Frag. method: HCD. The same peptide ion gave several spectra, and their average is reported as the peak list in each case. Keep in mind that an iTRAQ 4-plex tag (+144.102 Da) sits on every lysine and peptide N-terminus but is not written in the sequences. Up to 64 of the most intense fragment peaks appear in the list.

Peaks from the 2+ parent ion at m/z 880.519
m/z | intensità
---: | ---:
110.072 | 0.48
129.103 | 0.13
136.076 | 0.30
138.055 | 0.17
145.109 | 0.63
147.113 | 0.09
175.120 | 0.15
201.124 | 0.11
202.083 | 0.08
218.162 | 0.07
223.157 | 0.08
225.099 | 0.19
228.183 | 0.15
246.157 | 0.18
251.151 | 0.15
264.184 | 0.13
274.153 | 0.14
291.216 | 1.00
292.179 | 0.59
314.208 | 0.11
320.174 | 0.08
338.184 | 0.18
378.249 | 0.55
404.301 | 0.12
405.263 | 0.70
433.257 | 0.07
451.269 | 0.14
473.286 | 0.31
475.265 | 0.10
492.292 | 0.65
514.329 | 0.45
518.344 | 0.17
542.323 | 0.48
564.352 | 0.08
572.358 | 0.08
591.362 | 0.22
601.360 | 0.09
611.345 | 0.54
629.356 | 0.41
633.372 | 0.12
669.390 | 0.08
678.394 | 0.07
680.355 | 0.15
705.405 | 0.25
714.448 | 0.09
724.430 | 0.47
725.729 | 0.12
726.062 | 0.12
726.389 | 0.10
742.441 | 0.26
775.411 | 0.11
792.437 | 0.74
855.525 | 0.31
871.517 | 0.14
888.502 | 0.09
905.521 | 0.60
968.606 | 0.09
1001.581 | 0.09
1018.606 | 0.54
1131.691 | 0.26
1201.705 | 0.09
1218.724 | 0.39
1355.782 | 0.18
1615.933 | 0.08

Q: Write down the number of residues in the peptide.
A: Peptide length = 13 residues.

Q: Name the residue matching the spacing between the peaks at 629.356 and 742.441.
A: Taking the difference yields 113.085, in agreement with leucine or isoleucine (L/I), residue mass 113.084.

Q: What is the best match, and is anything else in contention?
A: FLHSIIISNVNSK, 0.99

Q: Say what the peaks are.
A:
* 291.22 = y1
* 792.44 = y6
* 405.26 = b2
* 492.29 = y3
* 145.11 = tag ion
* 905.52 = y7
* 292.18 = b1
* 378.25 = y2
* 1018.61 = y8
* 611.35 = b4-18
* 110.07 = imm H
* 542.32 = b3
* 724.43 = b5-18
* 514.33 = a3
* 629.36 = b4
* 1218.72 = y10
* 855.53 = b6
* 742.44 = b5
* 1131.69 = y9
* 705.41 = y5
* 591.36 = y4
* 225.10 = HS internal
* 338.18 = LHS internal
* 1355.78 = y11
* 251.15 = LH internal
* 871.52 = parent-18^2
* 451.27 = LHSI internal
* 264.18 = a1
* 314.21 = SII internal
* 201.12 = SI internal
* 775.41 = y6-17
* 475.27 = y3-17
* 968.61 = b7
* 601.36 = a4
* 1001.58 = y8-17
* 888.50 = y7-17
* 714.45 = a5
* 1201.71 = y10-17
* 320.17 = LHS-18 internal
* 202.08 = SN internal
* 669.39 = y11-18^2
* 223.16 = LH-28 internal
* 678.39 = y11^2

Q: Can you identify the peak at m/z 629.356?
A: That peak, m/z 629.356, is b4: the first 4 residues (FLHS), charge 1+.

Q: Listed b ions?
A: b1, b2, b3, b4, b5, b6 and b7.

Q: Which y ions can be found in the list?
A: y1, y2, y3, y4, y5, y6, y7, y8, y9, y10 and y11.